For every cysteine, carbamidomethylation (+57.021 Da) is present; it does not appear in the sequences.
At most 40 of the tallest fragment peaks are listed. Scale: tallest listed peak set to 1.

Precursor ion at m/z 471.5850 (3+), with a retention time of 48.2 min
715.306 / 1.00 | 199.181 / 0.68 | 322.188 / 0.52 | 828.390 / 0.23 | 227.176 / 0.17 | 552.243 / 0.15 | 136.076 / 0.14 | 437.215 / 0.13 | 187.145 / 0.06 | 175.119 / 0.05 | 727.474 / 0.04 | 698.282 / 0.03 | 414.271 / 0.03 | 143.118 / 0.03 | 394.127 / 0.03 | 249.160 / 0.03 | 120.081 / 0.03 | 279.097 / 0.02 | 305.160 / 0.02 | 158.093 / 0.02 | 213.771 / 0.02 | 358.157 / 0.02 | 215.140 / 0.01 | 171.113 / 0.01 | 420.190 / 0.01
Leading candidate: AVYDVTLNFKDK
Conf.: toss-up
Precursor neutral mass: 1411.733 Da
Identified fragments: [(120.081, "immonium F"), (136.076, "immonium Y"), (143.118, "a2"), (171.113, "b2")]
Looks chimeric with: LLYDDFR, charge 2, m/z 471.24; its peaks: y1 175.119, b2 227.176, y2 322.188, y3 437.215, y4 552.243, y5 715.306, y6 828.390

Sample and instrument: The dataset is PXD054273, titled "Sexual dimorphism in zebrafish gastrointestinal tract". Organism(s): Danio rerio. For digestion, trypsin was used. The measurements used Q Exactive HF as the mass spectrometer and HCD for fragmentation.